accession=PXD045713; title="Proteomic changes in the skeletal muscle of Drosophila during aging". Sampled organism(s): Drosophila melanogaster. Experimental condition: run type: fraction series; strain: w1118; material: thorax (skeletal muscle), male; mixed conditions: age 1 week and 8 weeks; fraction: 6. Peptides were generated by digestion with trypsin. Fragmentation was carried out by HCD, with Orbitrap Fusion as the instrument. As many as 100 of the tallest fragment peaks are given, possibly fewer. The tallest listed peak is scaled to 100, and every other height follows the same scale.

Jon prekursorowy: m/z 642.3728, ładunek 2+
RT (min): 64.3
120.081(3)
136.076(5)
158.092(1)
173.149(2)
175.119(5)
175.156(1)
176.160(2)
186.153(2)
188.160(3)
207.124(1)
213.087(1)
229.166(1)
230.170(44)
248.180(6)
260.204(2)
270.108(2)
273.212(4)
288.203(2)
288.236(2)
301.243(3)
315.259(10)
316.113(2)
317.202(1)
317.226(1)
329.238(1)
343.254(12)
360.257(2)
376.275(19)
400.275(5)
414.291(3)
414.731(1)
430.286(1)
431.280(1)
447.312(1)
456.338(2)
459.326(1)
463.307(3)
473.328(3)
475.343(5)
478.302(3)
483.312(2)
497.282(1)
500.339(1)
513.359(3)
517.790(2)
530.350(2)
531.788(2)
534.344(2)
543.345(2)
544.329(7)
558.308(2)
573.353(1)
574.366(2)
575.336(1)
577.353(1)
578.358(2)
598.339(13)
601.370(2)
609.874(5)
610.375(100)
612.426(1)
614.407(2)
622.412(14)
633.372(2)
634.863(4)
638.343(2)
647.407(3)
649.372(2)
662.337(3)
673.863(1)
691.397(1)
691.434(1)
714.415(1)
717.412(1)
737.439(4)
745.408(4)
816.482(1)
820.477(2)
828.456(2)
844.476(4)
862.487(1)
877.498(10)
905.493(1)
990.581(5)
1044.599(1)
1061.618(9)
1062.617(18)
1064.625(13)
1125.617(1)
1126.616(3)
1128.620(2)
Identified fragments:
376.275,y1 +K(tmt)
475.343,y2 +V
622.412,y3 +F
737.439,y4 +D
343.254,b1 +(tmt)-L
400.275,b2 +G
662.337,b4 +M(ox)D
820.477,y5-CH4SO
877.498,y6-CH4SO
483.312,b3-CH4SO
598.339,b4-CH4SO
745.408,b5-CH4SO
844.476,b6-CH4SO
315.259,a1
610.375,parent-CH4SO++
633.372,parent-H2O++
120.081,imm(F)
230.170,tag ion
Candidates, best first:
- (tmt)-LGM(ox)DFVK(tmt)	0.99
Modified residues: a TMT 6/10/11-plex tag on the N-terminus, oxidation on M3 and a TMT 6/10/11-plex tag on K7
Chemical formula: C53[13C]8H100N10[15N]2O15S
Explained intensity: 57%
Bond coverage: 6 of 6
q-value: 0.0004